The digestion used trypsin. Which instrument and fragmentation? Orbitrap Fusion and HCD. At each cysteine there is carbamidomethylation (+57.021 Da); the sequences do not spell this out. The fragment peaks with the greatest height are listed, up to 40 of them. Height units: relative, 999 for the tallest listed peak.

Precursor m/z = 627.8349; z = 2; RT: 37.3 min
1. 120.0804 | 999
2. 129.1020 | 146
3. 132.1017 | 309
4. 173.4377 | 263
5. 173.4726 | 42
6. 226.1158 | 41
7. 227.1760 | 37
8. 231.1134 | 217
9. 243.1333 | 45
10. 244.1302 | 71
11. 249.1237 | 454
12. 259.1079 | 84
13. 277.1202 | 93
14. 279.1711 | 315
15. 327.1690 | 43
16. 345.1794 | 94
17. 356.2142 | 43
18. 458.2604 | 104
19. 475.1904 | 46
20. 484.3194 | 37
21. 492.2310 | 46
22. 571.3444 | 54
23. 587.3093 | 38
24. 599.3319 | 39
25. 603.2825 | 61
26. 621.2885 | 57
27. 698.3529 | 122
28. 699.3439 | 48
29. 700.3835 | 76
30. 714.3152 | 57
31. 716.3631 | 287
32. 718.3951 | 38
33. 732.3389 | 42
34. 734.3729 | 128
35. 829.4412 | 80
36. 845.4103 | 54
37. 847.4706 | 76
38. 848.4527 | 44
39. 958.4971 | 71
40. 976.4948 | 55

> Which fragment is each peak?
132.1017,y1
279.1711,y2
277.1202,b2
621.2885,b5
734.3729,b6
847.4706,b7
976.4948,b8
259.1079,b2-18
475.1904,b4-18
603.2825,b5-18
716.3631,b6-18
829.4412,b7-18
958.4971,b8-18
249.1237,a2
227.1760,internal II
243.1333,internal IE
244.1302,internal DK
327.1690,internal TDK-18
345.1794,internal TDK
458.2604,internal TDKI
120.0804,imm F

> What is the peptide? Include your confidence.
EFTDKIIEFL
Match probability: 0.99
Alternatives: none

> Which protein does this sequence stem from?
Putative isocitrate dehydrogenase, NAD-dependent (icd, D5RBR5), residues 324 to 333.